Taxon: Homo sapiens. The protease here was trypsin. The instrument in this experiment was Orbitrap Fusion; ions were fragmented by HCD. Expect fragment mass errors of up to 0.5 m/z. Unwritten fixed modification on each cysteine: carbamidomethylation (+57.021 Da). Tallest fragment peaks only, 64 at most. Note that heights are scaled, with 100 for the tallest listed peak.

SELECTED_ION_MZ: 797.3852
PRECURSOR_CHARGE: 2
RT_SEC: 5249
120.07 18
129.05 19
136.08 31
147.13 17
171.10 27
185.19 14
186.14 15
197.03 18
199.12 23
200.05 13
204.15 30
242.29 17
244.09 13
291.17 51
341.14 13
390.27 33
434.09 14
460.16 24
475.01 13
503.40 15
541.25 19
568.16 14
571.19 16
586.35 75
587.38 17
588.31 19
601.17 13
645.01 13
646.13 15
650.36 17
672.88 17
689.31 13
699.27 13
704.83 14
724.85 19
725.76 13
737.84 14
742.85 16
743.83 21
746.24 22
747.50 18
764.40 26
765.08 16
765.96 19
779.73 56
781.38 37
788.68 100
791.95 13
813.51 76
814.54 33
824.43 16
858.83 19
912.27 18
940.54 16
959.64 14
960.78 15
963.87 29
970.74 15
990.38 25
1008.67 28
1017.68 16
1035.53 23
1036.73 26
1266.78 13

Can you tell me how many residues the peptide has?
Residues: 13.

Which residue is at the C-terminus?
Lysine, symbol K.

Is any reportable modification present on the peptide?
No, none.

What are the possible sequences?
  ENKDVLNFTCEPK, 0.85
  anything else, 0.15

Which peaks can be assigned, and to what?
147.13 [y1], 781.38 [y6], 1008.67 [y8], 586.35 [b5], 699.27 [b6], 813.51 [b7], 764.40 [y6-17], 244.09 [b2 or y2], 788.68 [prec-18^2+], 120.07 [immonium F], 587.38 [b5 M+1], 814.54 [b7 M+1]